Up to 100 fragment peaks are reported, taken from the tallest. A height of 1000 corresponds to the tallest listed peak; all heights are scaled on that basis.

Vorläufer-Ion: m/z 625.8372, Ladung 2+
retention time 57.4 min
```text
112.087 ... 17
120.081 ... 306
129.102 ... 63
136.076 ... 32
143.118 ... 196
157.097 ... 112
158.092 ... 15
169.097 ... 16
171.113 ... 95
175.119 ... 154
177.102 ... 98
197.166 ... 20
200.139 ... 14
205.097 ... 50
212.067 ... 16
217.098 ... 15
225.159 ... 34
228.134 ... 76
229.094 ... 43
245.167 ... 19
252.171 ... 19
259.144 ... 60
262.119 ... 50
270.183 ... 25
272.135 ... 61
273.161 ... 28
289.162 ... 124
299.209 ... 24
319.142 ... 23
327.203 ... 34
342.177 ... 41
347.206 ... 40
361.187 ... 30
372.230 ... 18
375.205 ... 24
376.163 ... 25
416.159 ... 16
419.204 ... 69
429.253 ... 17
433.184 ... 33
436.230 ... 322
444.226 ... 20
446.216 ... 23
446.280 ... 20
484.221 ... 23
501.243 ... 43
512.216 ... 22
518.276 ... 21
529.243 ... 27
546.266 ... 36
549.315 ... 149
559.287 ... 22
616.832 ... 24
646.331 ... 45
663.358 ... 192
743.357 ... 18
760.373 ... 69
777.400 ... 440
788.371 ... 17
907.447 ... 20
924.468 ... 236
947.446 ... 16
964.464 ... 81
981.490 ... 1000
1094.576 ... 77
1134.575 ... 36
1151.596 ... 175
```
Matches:
1. VGIGFNNIFNR [high]
Modified residues: none; Formula: C57H87N17O15; Monoisotopic mass: 1249.6568 Da; Protein: LD30155p (lost, Q9VN21); Location: 50-60; Neutral mass: 1249.660 Da
Assigned peaks: 112.087 imm R-17; 120.081 imm F; 129.102 a2; 143.118 internal-GI-28; 157.097 b2; 158.092 y1-17; 171.113 internal-GI; 175.119 y1; 177.102 internal-GF-28; 200.139 internal-NI-28; 205.097 internal-GF; 228.134 internal-NI; 229.094 internal-NN; 252.171 b3-18; 262.119 internal-FN; 270.183 b3; 272.135 y2-17; 289.162 y2; 299.209 a4; 319.142 internal-GFN; 327.203 b4; 342.177 internal-NNI; 375.205 internal-NIF; 376.163 internal-FNN; 419.204 y3-17; 433.184 internal-GFNN; 436.230 y3; 549.315 y4; 616.832 parent-18^2; 646.331 y5-17; 663.358 y5; 760.373 y6-17; 777.400 y6; 907.447 y7-17; 924.468 y7; 964.464 y8-17; 981.490 y8; 1094.576 y9; 1134.575 y10-17; 1151.596 y10

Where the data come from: The sample material stems from Drosophila melanogaster. Experimental condition: strain: w1118; material: ovary; genotype: wild type (control); time: 3-5 days old; treatment: Nxf3 immunoprecipitation; extract: anti-Nxf3 immunoprecipitate, on-bead trypsin digest. The enzyme used for digestion was trypsin. Precursors were fragmented using HCD; instrument: Q Exactive HF.